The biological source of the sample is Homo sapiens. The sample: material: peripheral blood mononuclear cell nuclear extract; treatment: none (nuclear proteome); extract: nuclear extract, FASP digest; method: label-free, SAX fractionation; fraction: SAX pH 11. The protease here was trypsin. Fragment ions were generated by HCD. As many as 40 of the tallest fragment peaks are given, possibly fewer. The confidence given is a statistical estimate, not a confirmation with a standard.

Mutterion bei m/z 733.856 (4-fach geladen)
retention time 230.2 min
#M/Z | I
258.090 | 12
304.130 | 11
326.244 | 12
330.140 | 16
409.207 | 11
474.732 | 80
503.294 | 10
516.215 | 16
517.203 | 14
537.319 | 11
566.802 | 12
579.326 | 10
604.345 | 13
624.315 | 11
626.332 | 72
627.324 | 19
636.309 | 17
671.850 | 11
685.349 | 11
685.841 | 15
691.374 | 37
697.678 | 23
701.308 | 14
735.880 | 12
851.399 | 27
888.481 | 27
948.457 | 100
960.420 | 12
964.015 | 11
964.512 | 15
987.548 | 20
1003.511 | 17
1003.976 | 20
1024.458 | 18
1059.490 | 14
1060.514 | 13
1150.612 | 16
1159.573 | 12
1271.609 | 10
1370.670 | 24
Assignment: NSQWVPTLPN(+0.98)SSHHLDAVPC(+57.02)STTINR [strong, 90%]
PTMs: deamidation on N10 and carbamidomethylation on C20
Calculated mass: 2931.3934 Da
Matched intensity: 43%
Backbone bonds with an ion: 10 of 25
Source protein: SWI/SNF-related matrix-associated actin-dependent regulator of chromatin subfamily B member 1 (SMARCB1, Q12824)
Observed mass: 2931.395 Da
Annotated peaks: 258.090 is int(PC(+57.02)); 330.140 is b3; 474.732 is y8++; 503.294 is y4; 516.215 is b4; 604.345 is y5; 691.374 is y6; 851.399 is y7; 948.457 is y8; 1003.976 is y18++; 1060.514 is y19++; 1159.573 is y21++